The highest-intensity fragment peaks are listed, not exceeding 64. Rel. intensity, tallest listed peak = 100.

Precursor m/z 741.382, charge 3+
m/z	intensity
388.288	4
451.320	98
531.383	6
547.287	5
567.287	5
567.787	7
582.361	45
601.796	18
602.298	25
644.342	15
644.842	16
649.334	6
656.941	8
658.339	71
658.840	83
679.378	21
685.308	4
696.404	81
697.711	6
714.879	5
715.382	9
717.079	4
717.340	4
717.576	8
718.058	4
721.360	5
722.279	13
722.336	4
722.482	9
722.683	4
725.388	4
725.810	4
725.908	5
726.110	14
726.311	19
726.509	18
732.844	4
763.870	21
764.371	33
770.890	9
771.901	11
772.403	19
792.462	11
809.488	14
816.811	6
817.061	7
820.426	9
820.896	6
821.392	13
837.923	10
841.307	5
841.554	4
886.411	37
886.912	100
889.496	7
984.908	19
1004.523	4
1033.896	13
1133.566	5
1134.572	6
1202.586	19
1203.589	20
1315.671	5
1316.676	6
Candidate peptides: {"(tmtpro)-IINEDDES(ph)LLNMK(tmtpro)": "99%"}
PTMs: a TMTpro tag on the N-terminus, phosphorylation on S8 and a TMTpro tag on K13 | Formula: C80[13C]14H159N18[15N]4O34PS | Calculated monoisotopic mass: 2221.1198 Da | Intensity explained: 32% | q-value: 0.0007 | Protein: Nucleoside transporter 2 (PF3D7_0824400, Q8IB78) | Precursor neutral mass: 2221.124 Da | Order not fixed by the main ion series: I1-I2, N3-D5, S8-L9
Matched peaks: 451.320 (y1), 531.383 (b2), 582.361 (y2), 679.378 (y3-NH3), 696.404 (y3), 792.462 (y4-NH3), 809.488 (y4), 889.496 (b5), 1004.523 (b6), 1133.566 (b7), 1134.572 (b7 13C), 1202.586 (b8-H3PO4), 1203.589 (b8-H3PO4 13C), 1315.671 (b9-H3PO4), 1316.676 (b9-H3PO4 13C)

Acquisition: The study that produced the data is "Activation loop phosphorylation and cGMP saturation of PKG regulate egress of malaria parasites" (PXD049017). The origin of the sample is Plasmodium falciparum 3D7. Conditions of this sample: strain: 3D7; material: schizonts; treatment: compound 2 for 2 h then washout for 15 min; extract: phosphopeptides (SMOAC TiO2 and Fe-NTA), high pH reversed-phase fraction; tmt mix: PKG-GFP control, pkg T695A and pkg T695E lines (rapamycin treated), 3 biological x 2 technical replicates; fraction: 4. Proteins were proteolysed with trypsin. How were the spectra acquired? On Orbitrap Eclipse, using CID.